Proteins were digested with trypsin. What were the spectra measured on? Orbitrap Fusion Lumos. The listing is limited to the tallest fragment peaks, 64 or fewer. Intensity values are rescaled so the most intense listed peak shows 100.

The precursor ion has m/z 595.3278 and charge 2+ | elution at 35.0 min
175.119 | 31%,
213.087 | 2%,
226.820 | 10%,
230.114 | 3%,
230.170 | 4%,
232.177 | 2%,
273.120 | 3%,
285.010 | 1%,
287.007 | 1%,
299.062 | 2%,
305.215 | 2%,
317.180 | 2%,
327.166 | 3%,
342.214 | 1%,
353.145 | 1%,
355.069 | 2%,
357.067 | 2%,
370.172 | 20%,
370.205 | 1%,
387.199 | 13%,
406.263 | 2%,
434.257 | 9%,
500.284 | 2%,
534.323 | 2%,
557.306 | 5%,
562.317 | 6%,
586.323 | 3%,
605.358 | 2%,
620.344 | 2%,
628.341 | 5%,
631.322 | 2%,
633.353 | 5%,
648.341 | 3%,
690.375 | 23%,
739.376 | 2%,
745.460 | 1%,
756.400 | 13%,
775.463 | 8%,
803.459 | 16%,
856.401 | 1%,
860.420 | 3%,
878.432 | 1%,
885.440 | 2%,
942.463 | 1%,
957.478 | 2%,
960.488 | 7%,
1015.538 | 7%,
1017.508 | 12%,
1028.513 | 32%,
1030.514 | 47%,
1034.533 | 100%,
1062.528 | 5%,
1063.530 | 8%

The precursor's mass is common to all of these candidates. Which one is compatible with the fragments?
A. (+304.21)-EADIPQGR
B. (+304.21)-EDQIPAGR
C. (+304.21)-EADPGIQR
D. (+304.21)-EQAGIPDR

Chosen: D ((+304.21)-EQAGIPDR). How many b and y ions match? 4 for A, 4 for B, 4 for C and 12 for D.

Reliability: 99%
Annotated peaks: 175.119 = y1, 690.375 = b4, 370.172 = y3-NH3, 803.459 = b5, 756.400 = y7, 387.199 = y3, 434.257 = b1, 775.463 = a5, 1015.538 = b7, 562.317 = b2, 633.353 = b3, 628.341 = y6, 557.306 = y5, 273.120 = y2-NH3, 586.323 = precursor-H2O²⁺, 739.376 = y7-NH3, 406.263 = a1, 305.215 = intact tag, 500.284 = y4, 605.358 = a3, 534.323 = a2